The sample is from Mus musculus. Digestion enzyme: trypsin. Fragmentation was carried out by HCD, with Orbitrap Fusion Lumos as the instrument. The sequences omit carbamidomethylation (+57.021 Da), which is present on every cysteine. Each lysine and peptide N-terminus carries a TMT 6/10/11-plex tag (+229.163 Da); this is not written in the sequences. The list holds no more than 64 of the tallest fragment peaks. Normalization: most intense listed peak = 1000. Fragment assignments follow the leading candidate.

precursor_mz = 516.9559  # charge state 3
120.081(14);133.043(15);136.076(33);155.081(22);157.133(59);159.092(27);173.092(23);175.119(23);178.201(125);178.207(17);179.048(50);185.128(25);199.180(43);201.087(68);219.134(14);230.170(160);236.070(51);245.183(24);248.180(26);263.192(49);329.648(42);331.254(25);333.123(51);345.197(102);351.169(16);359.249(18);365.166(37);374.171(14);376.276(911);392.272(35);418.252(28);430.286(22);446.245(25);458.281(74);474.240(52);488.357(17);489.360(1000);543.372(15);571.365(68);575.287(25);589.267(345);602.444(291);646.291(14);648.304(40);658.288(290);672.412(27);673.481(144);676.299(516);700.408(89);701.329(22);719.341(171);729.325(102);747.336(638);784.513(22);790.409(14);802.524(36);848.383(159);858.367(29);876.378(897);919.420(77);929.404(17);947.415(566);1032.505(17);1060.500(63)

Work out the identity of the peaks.
157.13 -> AL-28 internal, 173.09 -> AE-28 internal, 185.13 -> AL internal, 201.09 -> AE internal, 230.17 -> tag ion, 245.18 -> y2^2, 345.20 -> b1, 359.25 -> y1-17, 376.28 -> y1, 446.25 -> a2, 474.24 -> b2, 489.36 -> y2, 589.27 -> b3, 602.44 -> y3, 648.30 -> a4, 658.29 -> b4-18, 673.48 -> y4, 676.30 -> b4, 719.34 -> a5, 729.33 -> b5-18, 747.34 -> b5, 784.51 -> y5-18, 802.52 -> y5, 848.38 -> a6, 858.37 -> b6-18, 876.38 -> b6, 919.42 -> a7, 929.40 -> b7-18, 947.42 -> b7, 1032.51 -> a8, 1060.50 -> b8

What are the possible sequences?
DEDSAEALLK, confident

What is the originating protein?
Spectrin alpha chain, non-erythrocytic 1 (Sptan1, P16546), residues 921 to 930.

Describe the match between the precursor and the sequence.
The theoretical m/z is 516.9556, which gives an error of +0.7 ppm.

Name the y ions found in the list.
y1, y2, y3, y4 and y5.

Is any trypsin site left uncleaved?
Missed cleavages: none.